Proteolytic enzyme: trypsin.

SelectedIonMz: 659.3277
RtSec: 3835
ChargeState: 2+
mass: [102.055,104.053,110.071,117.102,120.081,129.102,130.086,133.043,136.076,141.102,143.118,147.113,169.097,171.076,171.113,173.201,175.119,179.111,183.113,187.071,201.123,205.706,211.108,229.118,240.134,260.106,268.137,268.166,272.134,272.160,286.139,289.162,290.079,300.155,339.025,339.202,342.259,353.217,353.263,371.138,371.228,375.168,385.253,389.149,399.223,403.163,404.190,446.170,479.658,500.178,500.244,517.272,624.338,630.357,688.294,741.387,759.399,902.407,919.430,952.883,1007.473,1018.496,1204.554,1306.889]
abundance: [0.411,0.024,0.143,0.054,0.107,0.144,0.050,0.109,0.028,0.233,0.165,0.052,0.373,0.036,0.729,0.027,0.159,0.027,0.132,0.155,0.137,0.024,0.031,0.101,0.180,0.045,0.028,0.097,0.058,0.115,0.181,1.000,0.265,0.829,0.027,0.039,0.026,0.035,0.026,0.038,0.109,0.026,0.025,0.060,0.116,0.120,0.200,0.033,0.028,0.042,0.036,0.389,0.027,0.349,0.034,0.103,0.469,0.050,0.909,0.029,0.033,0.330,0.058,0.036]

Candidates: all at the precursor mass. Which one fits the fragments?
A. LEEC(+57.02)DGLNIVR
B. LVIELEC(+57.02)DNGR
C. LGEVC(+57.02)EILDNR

C fits best. The b and y ion matches total 2 for A, 2 for B and 13 for C.

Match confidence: very strong
Labelled peaks: y2 = 289.162 | y7 = 919.430 | b3 = 300.155 | b2 = 171.113 | y6 = 759.399 | Imm-E = 102.055 | y4 = 517.272 | y5 = 630.357 | y8 = 1018.496 | internal C(+57.02)E = 290.079 | y3 = 404.190 | internal GEV = 286.139 | a2 = 143.118 | y1 = 175.119 | internal GE = 187.071 | internal EV-28 = 201.123 | internal C(+57.02)EI = 403.163 | b4 = 399.223 | a3 = 272.160 | Imm-C(cam) = 133.043 | a4 = 371.228 | y6-18 = 741.387 | internal EV = 229.118 | internal EVC(+57.02) = 389.149 | y2-17 = 272.134 | y10 = 1204.554 | y7-17 = 902.407 | internal VC(+57.02) = 260.106 | internal EVC(+57.02)-18 = 371.138 | y4-17 = 500.244 | b6 = 688.294 | internal GEVC(+57.02) = 446.170 | internal EV-18 = 211.108